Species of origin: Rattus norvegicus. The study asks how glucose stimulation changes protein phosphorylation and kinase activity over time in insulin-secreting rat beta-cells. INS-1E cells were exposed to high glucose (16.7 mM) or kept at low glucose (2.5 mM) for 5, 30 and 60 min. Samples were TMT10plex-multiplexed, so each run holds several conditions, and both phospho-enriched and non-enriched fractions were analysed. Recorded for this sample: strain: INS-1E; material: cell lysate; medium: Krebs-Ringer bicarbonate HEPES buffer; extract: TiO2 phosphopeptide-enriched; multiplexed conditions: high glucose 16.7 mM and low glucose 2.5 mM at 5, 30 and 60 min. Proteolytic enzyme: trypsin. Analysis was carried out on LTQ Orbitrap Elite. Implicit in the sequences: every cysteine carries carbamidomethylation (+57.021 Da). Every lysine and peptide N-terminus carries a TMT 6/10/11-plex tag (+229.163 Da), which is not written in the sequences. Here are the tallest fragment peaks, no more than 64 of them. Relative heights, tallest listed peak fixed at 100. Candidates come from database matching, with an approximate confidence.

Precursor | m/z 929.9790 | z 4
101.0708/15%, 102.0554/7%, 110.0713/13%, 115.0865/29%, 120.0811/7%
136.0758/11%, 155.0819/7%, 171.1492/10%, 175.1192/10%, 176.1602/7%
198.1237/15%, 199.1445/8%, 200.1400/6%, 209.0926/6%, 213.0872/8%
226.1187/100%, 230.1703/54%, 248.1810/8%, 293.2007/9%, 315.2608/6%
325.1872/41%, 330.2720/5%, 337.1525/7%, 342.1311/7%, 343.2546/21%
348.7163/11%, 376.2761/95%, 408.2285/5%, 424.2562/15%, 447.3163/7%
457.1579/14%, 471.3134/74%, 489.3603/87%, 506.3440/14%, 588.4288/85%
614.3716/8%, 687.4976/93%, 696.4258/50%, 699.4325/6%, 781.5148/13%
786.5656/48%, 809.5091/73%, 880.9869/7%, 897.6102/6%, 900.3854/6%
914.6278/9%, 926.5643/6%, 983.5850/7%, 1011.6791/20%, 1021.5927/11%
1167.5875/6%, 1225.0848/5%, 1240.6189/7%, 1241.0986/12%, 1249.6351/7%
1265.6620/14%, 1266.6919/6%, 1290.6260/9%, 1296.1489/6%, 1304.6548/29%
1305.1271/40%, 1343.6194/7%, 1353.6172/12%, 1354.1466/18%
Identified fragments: 376.2761 -> y1, 489.3603 -> y2, 588.4288 -> y3, 687.4976 -> y4, 786.5656 -> y5, 914.6278 -> y6, 1011.6791 -> y7, 506.3440 -> y7(2+), 343.2546 -> b1, 471.3134 -> b2, 696.4258 -> b4, 809.5091 -> b5, 1021.5927 -> b7, 1265.6620 -> b9, 1353.6172 -> b19(2+), 315.2608 -> a1, 781.5148 -> a5, 171.1492 -> int(VV-CO), 198.1237 -> int(QP-CO), 199.1445 -> int(VV), 213.0872 -> int(PD), 226.1187 -> int(QP), 325.1872 -> int(PQV), 342.1311 -> int(PDE), 424.2562 -> int(PQVV), 457.1579 -> int(PDED), 101.0708 -> imm Q, 102.0554 -> imm E, 230.1703 -> intact tag
Best candidate: IQPQLPDEDGNES(ph)DKEDEQPQVVVLK
ID confidence: 99%
Lower-ranked matches: -
PTMs: phosphorylation on S13
Theoretical neutral mass: 3715.8802 Da
Error: +1.8 ppm
Explained intensity: 75%
Bonds covered: 13 of 25
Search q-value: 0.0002